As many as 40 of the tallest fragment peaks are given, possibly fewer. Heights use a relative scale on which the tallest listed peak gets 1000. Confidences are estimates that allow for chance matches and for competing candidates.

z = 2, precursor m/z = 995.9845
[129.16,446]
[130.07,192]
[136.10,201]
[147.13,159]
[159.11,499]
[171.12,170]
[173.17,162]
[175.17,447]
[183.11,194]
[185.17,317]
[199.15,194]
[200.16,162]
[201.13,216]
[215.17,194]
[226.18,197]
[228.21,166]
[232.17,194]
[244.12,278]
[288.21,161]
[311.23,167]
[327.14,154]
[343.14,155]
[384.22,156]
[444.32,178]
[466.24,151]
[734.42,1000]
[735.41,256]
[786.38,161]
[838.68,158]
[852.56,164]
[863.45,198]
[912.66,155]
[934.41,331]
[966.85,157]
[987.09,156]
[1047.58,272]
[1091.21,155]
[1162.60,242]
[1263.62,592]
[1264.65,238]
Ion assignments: {"y1 +R": 175.17, "y2 +G": 232.17, "y4 +AY": 466.24, "y7 +PGN": 734.42, "y8 +E": 863.45, "y9 +A": 934.41, "y10 +I": 1047.58, "y11 +D": 1162.60, "y12 +T": 1263.62, "b2 +LG": 171.12, "b4 +WS": 444.32, "y2-NH3": 215.17, "p-H2O(2+)": 987.09, "imm. Y": 136.10, "imm. W": 159.11, "y7 13C": 735.41, "y12 13C": 1264.65}
Best candidate: LGWSANVTDIAEPGNAYGR - almost certain
Formula: C87H131N25O29 | Calculated mass: 1989.9545 Da | Bonds covered: 11 of 18 | Precursor neutral mass: 1989.954 Da | Residues the ladder does not order: L1-G2, W3-S4, A5-V7, P13-N15, A16-Y17

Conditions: Species: Mycolicibacterium smegmatis. Recorded for this sample: material: whole cells; medium: Middlebrook 7H9; time: mid-exponential phase (OD600 0.8); genotype: wild type. The peptides result from digestion with trypsin. The peptides were measured on Orbitrap Fusion. Fragments were measured at unit resolution, so match them within 0.5 m/z.